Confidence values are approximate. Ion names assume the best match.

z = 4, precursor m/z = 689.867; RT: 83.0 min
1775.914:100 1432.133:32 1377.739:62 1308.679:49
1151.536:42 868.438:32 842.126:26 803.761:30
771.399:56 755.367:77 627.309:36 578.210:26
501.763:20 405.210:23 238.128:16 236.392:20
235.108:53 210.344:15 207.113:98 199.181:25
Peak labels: 207.113 is a2, 235.108 is b2, 627.309 is y5, 755.367 is y6, 803.761 is y22^3, 1308.679 is y11, 1775.914 is b17
First choice: AYIVSQGHLIAHGTPTEILQDEHVK (90%)
Mods: none
Elemental formula: C123H194N34O38
Theoretical neutral mass: 2755.4293 Da
Backbone bonds with an ion: 6 of 24
Measured neutral mass: 2755.439 Da
Order not fixed by the main ion series: A1-Y2, V4-T14, P15-E17, D21-K25

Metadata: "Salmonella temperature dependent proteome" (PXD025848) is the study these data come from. The analysed material came from Salmonella enterica subsp. enterica serovar Typhimurium str. 14028S. The study examines how Salmonella Typhimurium adapts its proteome to growth outside the host, combining nutrient-rich (LB) or minimal (PCN) medium with growth temperatures from 8 °C to 37 °C. Whole-cell lysates of wild-type cultures at late-log phase were analysed by label-free quantification, with three biological replicates per condition. Each lower temperature was compared with 37 °C in the same medium. Recorded for this sample: strain: 14028s (NCTC 12023); genotype: wild type; material: whole cell lysate; treatment: growth temperature 20 °C; medium: LB medium. Cleavage enzyme: trypsin. For these measurements the instrument was Q Exactive.